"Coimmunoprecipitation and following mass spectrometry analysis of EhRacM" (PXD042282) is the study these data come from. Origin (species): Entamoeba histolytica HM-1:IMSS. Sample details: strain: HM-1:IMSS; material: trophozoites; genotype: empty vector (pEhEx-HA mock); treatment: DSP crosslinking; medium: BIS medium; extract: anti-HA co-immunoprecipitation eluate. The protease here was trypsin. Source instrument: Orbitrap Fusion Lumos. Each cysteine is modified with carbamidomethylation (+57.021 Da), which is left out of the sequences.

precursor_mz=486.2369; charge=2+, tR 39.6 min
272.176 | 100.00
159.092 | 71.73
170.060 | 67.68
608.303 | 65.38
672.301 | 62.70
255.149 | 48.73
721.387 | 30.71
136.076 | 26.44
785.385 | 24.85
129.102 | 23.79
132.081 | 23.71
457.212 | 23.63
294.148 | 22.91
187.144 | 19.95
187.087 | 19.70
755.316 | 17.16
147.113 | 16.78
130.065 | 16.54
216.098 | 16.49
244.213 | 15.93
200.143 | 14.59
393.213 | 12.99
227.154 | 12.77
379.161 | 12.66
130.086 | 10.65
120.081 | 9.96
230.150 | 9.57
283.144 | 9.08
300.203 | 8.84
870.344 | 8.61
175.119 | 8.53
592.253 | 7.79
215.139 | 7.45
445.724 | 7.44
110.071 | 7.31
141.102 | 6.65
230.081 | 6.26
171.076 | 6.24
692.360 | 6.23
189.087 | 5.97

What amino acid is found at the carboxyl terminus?
That is lysine (K).

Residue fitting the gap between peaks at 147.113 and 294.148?
That is a gap of 147.035, so it matches methionine (M) with oxidation (residue mass 147.035).

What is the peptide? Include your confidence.
WISQYM[Oxidation]K
Est. probability: 0.99

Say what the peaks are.
147.11 [y1], 294.15 [y2], 457.21 [y3], 672.30 [y5], 785.39 [y6], 129.10 [y1-H2O], 130.09 [y1-NH3], 230.15 [y2-CH4SO], 393.21 [y3-CH4SO], 608.30 [y5-CH4SO], 721.39 [y6-CH4SO], 272.18 [a2], 216.10 [int(SQ)], 379.16 [int(SQY)], 136.08 [Y immonium], 159.09 [W immonium]